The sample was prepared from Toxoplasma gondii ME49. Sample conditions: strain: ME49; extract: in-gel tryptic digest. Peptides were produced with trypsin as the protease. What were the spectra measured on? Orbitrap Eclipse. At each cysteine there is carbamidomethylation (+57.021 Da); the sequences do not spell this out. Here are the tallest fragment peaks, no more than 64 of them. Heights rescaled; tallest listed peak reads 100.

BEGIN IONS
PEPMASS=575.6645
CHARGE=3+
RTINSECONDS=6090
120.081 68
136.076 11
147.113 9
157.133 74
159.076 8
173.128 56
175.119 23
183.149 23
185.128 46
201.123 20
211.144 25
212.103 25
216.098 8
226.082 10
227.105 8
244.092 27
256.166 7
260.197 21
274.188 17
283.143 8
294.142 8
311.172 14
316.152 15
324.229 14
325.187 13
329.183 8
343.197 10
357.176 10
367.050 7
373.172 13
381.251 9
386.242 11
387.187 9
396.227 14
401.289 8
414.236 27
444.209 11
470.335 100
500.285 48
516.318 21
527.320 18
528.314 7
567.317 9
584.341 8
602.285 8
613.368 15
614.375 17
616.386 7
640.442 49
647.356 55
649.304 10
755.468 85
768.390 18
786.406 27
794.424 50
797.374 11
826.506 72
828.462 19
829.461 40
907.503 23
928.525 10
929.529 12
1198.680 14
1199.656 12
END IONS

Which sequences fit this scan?
AIASALGSDLADGLPILK 99%

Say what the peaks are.
147.11	y1
260.20	y2
470.34	y4
640.44	y6
755.47	y7
826.51	y8
1198.68	y12
185.13	b2
256.17	b3
343.20	b4
414.24	b5
527.32	b6
584.34	b7
786.41	b9
325.19	b4-H2O
396.23	b5-H2O
768.39	b9-H2O
157.13	a2
386.24	a5
159.08	int(AS)
183.15	int(LP-CO)
211.14	int(LP)
244.09	int(ADG)
324.23	int(LPI)
329.18	int(SALG)
357.18	int(LADG)
373.17	int(LGSD)
381.25	int(GLPI)
Likely interfering peptide: SIDAFNFVSQLPEVR (3+, m/z 574.63): y1 175.12, b2 201.12, y2 274.19, b3 316.15, b4 387.19, y4 500.29, y5 613.37, y7 828.46